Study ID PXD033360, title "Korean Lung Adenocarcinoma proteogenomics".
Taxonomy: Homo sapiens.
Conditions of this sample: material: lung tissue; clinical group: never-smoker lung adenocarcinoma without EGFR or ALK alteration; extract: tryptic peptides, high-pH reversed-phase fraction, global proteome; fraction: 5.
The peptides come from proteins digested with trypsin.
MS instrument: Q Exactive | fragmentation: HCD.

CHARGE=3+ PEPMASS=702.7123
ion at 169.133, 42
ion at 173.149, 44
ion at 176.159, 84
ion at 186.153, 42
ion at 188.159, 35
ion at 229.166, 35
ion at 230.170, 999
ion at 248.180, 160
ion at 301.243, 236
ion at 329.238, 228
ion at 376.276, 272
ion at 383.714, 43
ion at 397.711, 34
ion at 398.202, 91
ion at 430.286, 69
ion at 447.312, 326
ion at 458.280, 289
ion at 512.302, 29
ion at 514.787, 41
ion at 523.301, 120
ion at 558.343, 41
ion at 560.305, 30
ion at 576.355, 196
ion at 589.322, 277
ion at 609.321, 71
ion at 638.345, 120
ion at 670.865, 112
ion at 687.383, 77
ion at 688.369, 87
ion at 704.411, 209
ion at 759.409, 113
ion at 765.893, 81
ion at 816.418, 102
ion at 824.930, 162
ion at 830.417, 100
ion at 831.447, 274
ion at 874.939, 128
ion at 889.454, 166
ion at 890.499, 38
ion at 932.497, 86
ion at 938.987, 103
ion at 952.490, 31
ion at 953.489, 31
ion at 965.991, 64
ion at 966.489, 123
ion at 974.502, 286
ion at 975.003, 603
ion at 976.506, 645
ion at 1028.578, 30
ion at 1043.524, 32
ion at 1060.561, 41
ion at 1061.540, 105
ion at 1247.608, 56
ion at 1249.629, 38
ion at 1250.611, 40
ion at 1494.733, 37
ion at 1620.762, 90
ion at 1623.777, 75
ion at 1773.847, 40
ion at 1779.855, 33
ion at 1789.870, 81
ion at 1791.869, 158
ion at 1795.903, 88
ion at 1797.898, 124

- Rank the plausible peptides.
  (+229.16)-VEMLETERGQQEAK(+229.16) (prob. 99%)

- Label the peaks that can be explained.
  y1 376.276, y2 447.312, y3 576.355, y4 704.411, y7++ 523.301, y9++ 638.345, y11++ 759.409, y12++ 824.930, y13++ 889.454, b1 329.238, b2 458.280, b3 589.322, b5 831.447, b6 932.497, b7 1061.540, b8++ 609.321, b11++ 765.893, b12++ 830.417, y3-H2O 558.343, y4-NH3 687.383, y7-NH3++ 514.787, y12-NH3++ 816.418, b7-H2O 1043.524, a1 301.243, a2 430.286, intact tag 230.170

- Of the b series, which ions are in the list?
  b1, b2, b3, b5, b6, b7, b8, b11 and b12.

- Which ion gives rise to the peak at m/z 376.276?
  The peak at m/z 376.276 is y1: the last residue (K), charge 1+.